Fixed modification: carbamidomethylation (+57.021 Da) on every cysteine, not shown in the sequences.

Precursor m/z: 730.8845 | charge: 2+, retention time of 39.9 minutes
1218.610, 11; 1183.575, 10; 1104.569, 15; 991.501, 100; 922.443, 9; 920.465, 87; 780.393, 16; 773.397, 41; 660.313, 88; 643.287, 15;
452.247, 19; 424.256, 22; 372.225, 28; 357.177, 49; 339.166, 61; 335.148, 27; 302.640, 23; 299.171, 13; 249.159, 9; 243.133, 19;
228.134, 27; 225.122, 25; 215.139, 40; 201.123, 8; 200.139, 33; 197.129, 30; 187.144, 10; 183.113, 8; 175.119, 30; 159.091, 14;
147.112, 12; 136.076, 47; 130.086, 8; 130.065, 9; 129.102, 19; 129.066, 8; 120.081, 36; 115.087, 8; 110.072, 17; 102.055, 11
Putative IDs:
1) EINIAFLPVECR: firm, 99%
Modified residues: only the fixed ones
Molecular formula: C65H105N17O19S
Explained intensity: 71%
Bond coverage: 8 of 11
From protein: Syntaxin binding protein 1 (EmuJ_000380500, A0A068Y2M2)
Species: Echinococcus multilocularis
Residues the ladder does not order: E1-I2, P8-E10
Assignments: 102.055 -> a1; 120.081 -> F immonium; 175.119 -> y1; 197.129 -> PV internal; 200.139 -> IN-CO internal; 215.139 -> a2; 225.122 -> b2-H2O; 228.134 -> IN internal; 243.133 -> b2; 299.171 -> NIA internal; 335.148 -> y2; 339.166 -> b3-H2O; 357.177 -> b3; 452.247 -> b4-H2O; 643.287 -> y5-NH3; 660.313 -> y5; 773.397 -> y6; 920.465 -> y7; 991.501 -> y8

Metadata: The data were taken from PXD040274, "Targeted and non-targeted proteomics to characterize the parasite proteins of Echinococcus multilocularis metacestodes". Sample organism: Echinococcus multilocularis. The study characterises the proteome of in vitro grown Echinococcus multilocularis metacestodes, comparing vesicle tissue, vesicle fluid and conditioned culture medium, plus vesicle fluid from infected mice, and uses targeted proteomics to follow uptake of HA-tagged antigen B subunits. Recorded for this sample: material: metacestode vesicle tissue; method: nanoLC C18, Q Exactive, data-dependent label-free. Digestion protease: trypsin. Precursors were fragmented using HCD.